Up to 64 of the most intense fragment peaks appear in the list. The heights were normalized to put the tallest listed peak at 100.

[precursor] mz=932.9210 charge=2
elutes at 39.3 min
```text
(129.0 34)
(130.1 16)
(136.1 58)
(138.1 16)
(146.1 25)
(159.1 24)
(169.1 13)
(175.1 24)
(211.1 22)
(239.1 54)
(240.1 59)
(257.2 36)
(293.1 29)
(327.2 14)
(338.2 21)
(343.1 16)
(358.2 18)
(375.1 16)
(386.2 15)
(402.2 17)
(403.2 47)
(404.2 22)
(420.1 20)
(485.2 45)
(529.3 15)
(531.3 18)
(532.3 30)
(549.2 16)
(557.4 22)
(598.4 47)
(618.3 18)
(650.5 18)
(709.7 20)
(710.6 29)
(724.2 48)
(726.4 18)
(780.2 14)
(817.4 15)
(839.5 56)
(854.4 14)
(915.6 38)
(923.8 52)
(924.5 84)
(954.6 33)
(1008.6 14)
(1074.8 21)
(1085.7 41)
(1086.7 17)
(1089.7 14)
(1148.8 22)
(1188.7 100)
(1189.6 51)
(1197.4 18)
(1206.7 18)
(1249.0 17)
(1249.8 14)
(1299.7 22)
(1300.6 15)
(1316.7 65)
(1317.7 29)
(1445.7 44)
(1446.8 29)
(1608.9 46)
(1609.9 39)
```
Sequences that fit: {"QQYEQCMDLQLFYR": 0.99}
Molecular formula: C82H121N21O25S2
Precursor mass error: -0.5 ppm
Explained intensity: 57%
Bonds covered: 12 of 13
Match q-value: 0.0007
Marked peaks:
175.1: y1
338.2: y2
485.2: y3
598.4: y4
726.4: y5
839.5: y6
954.6: y7
1085.7: y8
1188.7: y9
1316.7: y10
1445.7: y11
1608.9: y12
257.2: b2
549.2: b4
780.2: b6
1299.7: y10-17
240.1: b2-17
402.2: b3-18
403.2: b3-17
531.3: b4-18
532.3: b4-17
923.8: precursor-18^2+
136.1: imm(Y)
1086.7: y8 isotope
1189.6: y9 isotope
1300.6: y10-17 isotope
1317.7: y10 isotope
1446.8: y11 isotope
1609.9: y12 isotope

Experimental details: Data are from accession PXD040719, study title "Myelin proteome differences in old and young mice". Source species: Mus musculus. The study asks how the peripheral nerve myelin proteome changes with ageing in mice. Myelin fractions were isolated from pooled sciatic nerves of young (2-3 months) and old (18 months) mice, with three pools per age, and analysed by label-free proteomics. Sample details: strain: C57BL/6J; material: sciatic nerve myelin fraction (pooled nerves); extract: myelin isolated by sucrose gradient ultracentrifugation. Digestion protease: trypsin. Spectra were acquired by HCD fragmentation; the instrument was Orbitrap Fusion Lumos. Fragment tolerance: 0.5 m/z.